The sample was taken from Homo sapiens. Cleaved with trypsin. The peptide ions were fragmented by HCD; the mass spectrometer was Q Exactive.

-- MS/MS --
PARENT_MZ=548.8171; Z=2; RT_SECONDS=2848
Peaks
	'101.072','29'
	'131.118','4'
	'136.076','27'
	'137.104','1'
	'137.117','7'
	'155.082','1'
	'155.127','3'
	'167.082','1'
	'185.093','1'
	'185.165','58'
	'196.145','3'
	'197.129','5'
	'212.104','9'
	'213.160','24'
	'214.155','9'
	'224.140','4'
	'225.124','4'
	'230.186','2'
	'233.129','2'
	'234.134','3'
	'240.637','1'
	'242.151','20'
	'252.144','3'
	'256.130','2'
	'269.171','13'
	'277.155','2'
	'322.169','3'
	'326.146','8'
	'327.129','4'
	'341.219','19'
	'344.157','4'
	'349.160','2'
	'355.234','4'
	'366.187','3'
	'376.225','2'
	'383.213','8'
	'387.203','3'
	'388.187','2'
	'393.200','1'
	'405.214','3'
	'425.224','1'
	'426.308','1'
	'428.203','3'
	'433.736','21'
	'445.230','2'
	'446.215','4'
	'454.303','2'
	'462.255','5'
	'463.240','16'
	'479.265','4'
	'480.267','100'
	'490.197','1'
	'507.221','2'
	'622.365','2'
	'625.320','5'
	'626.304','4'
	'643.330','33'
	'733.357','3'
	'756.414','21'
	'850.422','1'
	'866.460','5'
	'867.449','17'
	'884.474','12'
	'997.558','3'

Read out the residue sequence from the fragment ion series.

Precursor (2+) at m/z 548.8171: neutral mass 1095.620 Da.

y series, C-terminal end first, starting from the mass of water plus a proton (19.018):
y1 155.127: +136.109 = K(+8.01)
y2 269.171: +114.044 = N
y3 383.213: +114.042 = N
y4 480.267: +97.054 = P
y5 643.330: +163.063 = Y
y6 756.414: +113.084 = L/I
y7 884.474: +128.060 = Q
y8 997.558: +113.084 = L/I
What is left from the last y ion to MH+: 99.07 = V

b series, N-terminal end first, starting from the mass of a proton (1.007):
b2 213.160: +212.153 = a gap consistent with L/I + V
b3 341.219: +128.059 = Q
b4 454.303: +113.084 = L/I

The sequence assigned to this spectrum is VLQLYPNNK(+8), and its computed mass is 1095.617 Da. Telling L from I takes more than these masses.

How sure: secure
What each peak is:
- 155.127: y1
- 269.171: y2
- 383.213: y3
- 480.267: y4
- 240.637: y4++
- 643.330: y5
- 322.169: y5++
- 756.414: y6
- 884.474: y7
- 997.558: y8
- 213.160: b2
- 341.219: b3
- 454.303: b4
- 137.117: y1-H2O
- 252.144: y2-NH3
- 366.187: y3-NH3
- 462.255: y4-H2O
- 463.240: y4-NH3
- 626.304: y5-NH3
- 867.449: y7-NH3
- 185.165: a2
- 426.308: a4
- 212.104: internal-PN
- 214.155: internal-LQ-CO
- 242.151: internal-LQ
- 277.155: internal-LY
- 326.146: internal-PNN
- 355.234: internal-LQL
- 405.214: internal-QLY
- 101.072: immonium Q
- 136.076: immonium Y